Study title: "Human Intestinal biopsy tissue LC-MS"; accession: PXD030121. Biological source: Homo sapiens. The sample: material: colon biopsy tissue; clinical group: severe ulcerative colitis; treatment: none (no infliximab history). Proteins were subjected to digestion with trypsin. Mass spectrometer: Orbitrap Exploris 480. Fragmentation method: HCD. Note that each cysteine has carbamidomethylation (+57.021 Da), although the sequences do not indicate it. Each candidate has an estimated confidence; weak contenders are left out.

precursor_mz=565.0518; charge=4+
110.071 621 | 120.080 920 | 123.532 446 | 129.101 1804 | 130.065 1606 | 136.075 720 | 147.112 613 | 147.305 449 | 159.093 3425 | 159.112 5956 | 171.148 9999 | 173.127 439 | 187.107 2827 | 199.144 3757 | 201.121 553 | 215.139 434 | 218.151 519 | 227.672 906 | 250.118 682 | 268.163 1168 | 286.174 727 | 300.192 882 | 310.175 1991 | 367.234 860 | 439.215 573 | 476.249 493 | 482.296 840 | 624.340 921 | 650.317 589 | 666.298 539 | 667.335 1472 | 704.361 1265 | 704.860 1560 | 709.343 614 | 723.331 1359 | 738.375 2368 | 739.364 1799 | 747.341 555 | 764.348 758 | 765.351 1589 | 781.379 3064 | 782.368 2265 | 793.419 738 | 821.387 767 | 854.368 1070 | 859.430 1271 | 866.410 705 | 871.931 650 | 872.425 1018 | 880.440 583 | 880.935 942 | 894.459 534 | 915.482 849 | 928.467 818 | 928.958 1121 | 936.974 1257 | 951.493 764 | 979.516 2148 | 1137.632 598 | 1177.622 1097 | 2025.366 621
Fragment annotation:
imm H	110.07
y1-H2O	129.10
imm Y	136.08
y1	147.11
imm W	159.09
int. VS-CO	159.11
a2	171.15
int. TV-CO	173.13
int. VS	187.11
b2	199.14
int. TV	201.12
int. LT	215.14
b3-H2O	268.16
b3	286.17
int. SVL	300.19
y2	310.18
b4-H2O	367.23
y3	439.22
y5-NH3	650.32
y5	667.34
b18+++	704.36
y6-NH3	764.35
y6	781.38
y13-NH3++	821.39
y14-NH3++	871.93
y14++	880.44
y14++ 13C	880.94
y7	894.46
y15-NH3++	928.47
y15++	936.97
Top candidate: VVSVLTVVHQDWLNGK[Carbamyl]EYK 0.90
PTMs: carbamylation on K16; Elemental formula: C103H161N27O30; Calculated mass: 2256.1903 Da; Cleavages seen: 10 of 18; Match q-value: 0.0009; Neutral mass: 2256.178 Da; Stretches of unproven order: T6-W12, G15-K16